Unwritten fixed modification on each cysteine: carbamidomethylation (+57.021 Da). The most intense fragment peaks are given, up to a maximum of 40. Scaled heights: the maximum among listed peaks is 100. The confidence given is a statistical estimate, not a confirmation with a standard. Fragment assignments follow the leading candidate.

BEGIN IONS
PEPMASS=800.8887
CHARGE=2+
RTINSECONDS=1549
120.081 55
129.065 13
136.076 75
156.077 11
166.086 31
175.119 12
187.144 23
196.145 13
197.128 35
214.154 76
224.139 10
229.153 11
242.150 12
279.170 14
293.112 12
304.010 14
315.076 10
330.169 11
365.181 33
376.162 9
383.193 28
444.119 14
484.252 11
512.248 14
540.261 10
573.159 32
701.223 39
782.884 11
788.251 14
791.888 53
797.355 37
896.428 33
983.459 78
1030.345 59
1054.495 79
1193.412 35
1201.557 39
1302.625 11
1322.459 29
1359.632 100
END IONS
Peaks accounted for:
mz,ion
175.12,y1 +R
540.26,y3 +FW[Dioxidation]
797.36,y5 +EQ
896.43,y6 +V
983.46,y7 +S
1054.50,y8 +A
1201.56,y9 +F
1302.63,y10 +T
1359.63,y11 +G
242.15,b2 +QI
376.16,y2-NH3
224.14,b2-H2O
383.19,b4-NH3
214.15,a2
791.89,parent-H2O²⁺
120.08,Imm-F
Candidate: QIGTFASVEQFW[Dioxidation]R - 90%
Mods: dioxidation on W12
Formula: C73H105N19O22
Theoretical neutral mass: 1599.7682 Da
Mass error: -3.3 ppm
Share of listed intensity explained: 53%
Protein: Eukaryotic translation initiation factor 4E type 2 (EIF4E2, O60573)
Residues: 84-96
Residues the ladder does not order: Q1-I2, E9-Q10, F11-W12

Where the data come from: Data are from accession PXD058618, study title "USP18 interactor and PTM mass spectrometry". organism=Homo sapiens. Recorded for this sample: strain: HEK293T; material: cells (immunoprecipitate gel band); extract: anti-FLAG immunoprecipitation. Enzyme used for proteolysis: trypsin. Acquisition: HCD on Q Exactive HF.